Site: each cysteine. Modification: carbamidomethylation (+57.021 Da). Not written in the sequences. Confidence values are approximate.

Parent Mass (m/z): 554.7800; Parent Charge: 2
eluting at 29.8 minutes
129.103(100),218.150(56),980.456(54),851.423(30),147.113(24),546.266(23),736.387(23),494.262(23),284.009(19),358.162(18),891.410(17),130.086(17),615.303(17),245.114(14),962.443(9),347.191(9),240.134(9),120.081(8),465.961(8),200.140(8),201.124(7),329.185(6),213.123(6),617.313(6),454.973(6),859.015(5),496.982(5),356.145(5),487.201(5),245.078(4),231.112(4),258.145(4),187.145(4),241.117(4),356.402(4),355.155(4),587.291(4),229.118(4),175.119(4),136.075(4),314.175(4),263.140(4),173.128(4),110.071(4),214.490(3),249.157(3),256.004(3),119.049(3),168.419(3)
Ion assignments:
y1 +K	147.113
y2 +A	218.150
y3 +Q(deam)	347.191
y4 +F	494.262
y6 +LE	736.387
y7 +D	851.423
y8 +E	980.456
b2 +KE	258.145
b5 +DLE	615.303
b7 +FQ(deam)	891.410
b8 +A	962.443
y1-H2O	129.103
y1-NH3	130.086
y2-H2O	200.140
y2-NH3	201.124
y3-H2O	329.185
b2-H2O	240.134
b2-NH3	241.117
b3-NH3	356.145
parent-NH3 2+	546.266
internal DL	229.118
internal ED	245.078
internal EDL	358.162
internal EDLE	487.201
immonium F	120.081
Possible peptides: {"KEDLEFQ(deam)AK": 0.99}
Elemental formula: C49H77N11O18
Mass error: +0.6 ppm
Observed mass: 1107.545 Da
Residues the ladder does not order: L4-E5

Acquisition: Taxonomy: Homo sapiens. Proteins were digested with trypsin. For these spectra the fragmentation method was HCD.